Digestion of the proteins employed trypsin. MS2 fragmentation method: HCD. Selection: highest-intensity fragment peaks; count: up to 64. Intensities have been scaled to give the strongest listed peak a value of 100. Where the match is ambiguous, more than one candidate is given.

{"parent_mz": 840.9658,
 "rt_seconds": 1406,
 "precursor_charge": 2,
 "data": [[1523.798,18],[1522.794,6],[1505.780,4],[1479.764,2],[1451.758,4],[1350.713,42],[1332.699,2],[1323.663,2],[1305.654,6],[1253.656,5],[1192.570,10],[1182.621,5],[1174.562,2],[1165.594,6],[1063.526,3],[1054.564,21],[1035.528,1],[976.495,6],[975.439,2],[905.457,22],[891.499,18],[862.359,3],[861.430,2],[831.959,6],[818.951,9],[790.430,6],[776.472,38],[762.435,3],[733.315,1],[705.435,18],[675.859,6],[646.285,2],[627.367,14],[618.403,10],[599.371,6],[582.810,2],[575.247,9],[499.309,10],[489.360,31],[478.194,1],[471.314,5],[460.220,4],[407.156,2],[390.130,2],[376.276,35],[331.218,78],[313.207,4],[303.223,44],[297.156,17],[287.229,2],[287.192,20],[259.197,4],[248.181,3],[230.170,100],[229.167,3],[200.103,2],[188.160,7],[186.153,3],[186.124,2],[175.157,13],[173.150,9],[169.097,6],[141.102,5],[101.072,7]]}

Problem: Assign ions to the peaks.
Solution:
immonium Q	101.072
PA-CO internal	141.102
PA internal	169.097
AQ internal	200.103
whole tag	230.170
PAQ internal	297.156
a1	303.223
b1	331.218
y1	376.276
QYD internal	407.156
PAQY internal	460.220
a3	471.314
AQYD internal	478.194
y2	489.360
b3	499.309
PAQYD internal	575.247
y8-H2O 2+	582.810
a4	599.371
y3	618.403
b4	627.367
PAQYDA internal	646.285
y10 2+	675.859
y4	705.435
a5	762.435
y5	776.472
b5	790.430
precursor-H2O 2+	831.959
y6	891.499
b6	905.457
b7	976.495
a8	1035.528
y7	1054.564
b8	1063.526
y8-NH3	1165.594
b9-H2O	1174.562
y8	1182.621
b9	1192.570
y9	1253.656
b10	1305.654
y10-H2O	1332.699
y10	1350.713

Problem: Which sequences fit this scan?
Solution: (tmt)-TPAQYDASELK(tmt)
Assignment confidence: 99%